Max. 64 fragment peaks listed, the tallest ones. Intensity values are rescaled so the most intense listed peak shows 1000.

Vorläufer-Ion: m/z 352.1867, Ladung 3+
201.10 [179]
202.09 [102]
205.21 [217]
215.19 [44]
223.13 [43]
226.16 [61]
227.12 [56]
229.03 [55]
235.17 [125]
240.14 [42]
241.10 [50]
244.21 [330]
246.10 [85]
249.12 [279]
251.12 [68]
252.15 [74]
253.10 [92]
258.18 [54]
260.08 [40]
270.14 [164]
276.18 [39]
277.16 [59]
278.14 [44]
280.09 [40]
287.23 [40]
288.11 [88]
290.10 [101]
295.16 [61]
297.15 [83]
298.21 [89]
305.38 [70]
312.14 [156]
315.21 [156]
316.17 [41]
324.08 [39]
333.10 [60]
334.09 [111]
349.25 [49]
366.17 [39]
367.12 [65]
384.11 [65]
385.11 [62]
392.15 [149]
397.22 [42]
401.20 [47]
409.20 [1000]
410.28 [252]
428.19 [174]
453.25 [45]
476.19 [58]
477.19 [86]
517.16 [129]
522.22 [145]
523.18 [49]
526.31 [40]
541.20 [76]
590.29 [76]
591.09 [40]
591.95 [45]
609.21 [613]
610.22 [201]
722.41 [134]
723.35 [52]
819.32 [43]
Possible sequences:
1. MNSLSLPHR - high
Precursor error: -0.6 ppm
Order taken from the database: M1-N2, H8-R9
Peak annotations: [(409.20, "y3"), (609.21, "y5"), (410.28, "y3 isotope"), (205.21, "y3^2+"), (610.22, "y5 isotope"), (428.19, "b4-18"), (312.14, "y2"), (392.15, "y3-17"), (522.22, "y4"), (722.41, "y6"), (246.10, "b2"), (295.16, "y2-17"), (333.10, "b3"), (229.03, "b2-17"), (723.35, "y6 isotope"), (523.18, "y4 isotope")]

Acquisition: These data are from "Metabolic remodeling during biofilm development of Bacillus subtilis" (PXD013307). Organism(s): Bacillus subtilis subsp. subtilis NCIB 3610 = ATCC 6051 = DSM 10. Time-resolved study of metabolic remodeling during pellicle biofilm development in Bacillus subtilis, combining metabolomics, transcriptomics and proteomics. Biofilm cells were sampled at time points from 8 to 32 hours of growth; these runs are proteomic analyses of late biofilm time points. Protease for the digest: trypsin. How were the ions fragmented? By HCD. Fragment tolerance: 0.5 m/z.